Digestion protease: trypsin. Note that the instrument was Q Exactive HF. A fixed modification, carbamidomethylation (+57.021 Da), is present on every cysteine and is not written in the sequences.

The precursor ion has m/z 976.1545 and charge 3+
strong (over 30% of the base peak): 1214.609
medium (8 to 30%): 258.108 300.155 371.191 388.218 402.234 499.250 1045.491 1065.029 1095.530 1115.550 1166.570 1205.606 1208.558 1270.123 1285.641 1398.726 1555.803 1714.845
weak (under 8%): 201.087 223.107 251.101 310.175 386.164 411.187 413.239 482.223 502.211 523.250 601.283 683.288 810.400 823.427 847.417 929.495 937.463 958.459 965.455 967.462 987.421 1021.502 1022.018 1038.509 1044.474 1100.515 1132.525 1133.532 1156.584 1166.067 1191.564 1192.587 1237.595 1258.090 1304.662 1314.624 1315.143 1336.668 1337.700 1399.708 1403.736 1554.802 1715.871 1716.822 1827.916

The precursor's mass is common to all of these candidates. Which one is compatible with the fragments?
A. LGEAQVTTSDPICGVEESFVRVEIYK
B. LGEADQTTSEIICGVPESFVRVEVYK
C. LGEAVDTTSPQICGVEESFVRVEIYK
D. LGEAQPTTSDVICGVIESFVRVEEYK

D (LGEAQPTTSDVICGVIESFVRVEEYK). b and y ions matched in the spectrum: 9 for A, 3 for B, 7 for C and 16 for D.

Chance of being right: 99%
Peak labels: int. EA = 201.087, int. GEA = 258.108, b(3) = 300.155, y(2) = 310.175, b(4) = 371.191, int. GEAQ = 386.164, b(5)-NH3 = 482.223, b(5) = 499.250, int. PTTSD = 502.211, int. PTTSDV = 601.283, y(6) = 823.427, y(17)²⁺ = 1021.502, y(18)²⁺ = 1065.029, y(19)²⁺ = 1115.550, y(9) = 1156.584, y(20)²⁺ = 1166.067, y(20)²⁺ iso1 = 1166.570, y(21)-H2O²⁺ = 1205.606, y(21)²⁺ = 1214.609, y(22)-NH3²⁺ = 1270.123, y(10) = 1285.641, y(11) = 1398.726, y(13) = 1554.802, y(14) = 1714.845, y(15) = 1827.916